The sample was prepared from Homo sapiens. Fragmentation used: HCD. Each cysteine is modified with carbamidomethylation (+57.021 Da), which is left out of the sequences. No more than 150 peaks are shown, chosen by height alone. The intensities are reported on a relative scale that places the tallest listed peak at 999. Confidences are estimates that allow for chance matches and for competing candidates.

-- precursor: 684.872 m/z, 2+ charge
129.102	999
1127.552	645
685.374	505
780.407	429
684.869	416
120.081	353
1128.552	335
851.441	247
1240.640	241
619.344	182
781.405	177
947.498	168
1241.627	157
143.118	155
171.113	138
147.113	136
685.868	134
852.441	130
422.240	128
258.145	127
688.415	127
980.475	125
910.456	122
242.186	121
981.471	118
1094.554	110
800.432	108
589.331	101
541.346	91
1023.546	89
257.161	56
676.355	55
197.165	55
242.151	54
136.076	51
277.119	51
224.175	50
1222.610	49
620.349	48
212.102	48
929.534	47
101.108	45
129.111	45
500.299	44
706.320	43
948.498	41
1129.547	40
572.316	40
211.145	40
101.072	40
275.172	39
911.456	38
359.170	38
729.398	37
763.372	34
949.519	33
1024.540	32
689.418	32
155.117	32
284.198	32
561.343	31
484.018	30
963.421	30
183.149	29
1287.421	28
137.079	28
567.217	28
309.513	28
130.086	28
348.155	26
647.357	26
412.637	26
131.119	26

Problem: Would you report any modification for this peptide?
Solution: None.

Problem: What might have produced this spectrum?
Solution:
1. KLFEAPNFFQK (firm, 99%)

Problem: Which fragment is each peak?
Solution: y_1 147.113, y_2 275.172, y_3 422.240, y_6 780.407, y_7 851.441, y_8 980.475, y_9 1127.552, y_10 1240.640, b_2 242.186, b_5 589.331, b_7 800.432, b_8 947.498, b_9 1094.554, b_10 1222.610, y_1-H2O 129.102, y_1-NH3 130.086, y_2-H2O 257.161, y_2-NH3 258.145, y_6-NH3 763.372, b_2-H2O 224.175, b_5-NH3 572.316, a_1 101.108, a_5 561.343, prec-NH3^2+ 676.355, prec^2+ 684.869, internal PN 212.102, internal FE 277.119, internal FEA 348.155, internal PNF 359.170, imm Q 101.072, imm F 120.081, prec^2+ 13C 685.374, y_6 13C 781.405, y_7 13C 852.441, b_8 13C 948.498, y_8 13C 981.471, y_9 13C 1128.552, y_9 13C2 1129.547

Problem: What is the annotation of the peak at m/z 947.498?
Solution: Peak m/z 947.498 -> b_8: the first 8 residues (KLFEAPNF), charge 1+.

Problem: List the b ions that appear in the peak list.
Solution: b2, b5, b7, b8, b9 and b10.

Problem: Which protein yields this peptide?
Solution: Poly(A) polymerase alpha (PAPOLA, P51003), residues 360 to 370.

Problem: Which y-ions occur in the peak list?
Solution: y1, y2, y3, y6, y7, y8, y9 and y10.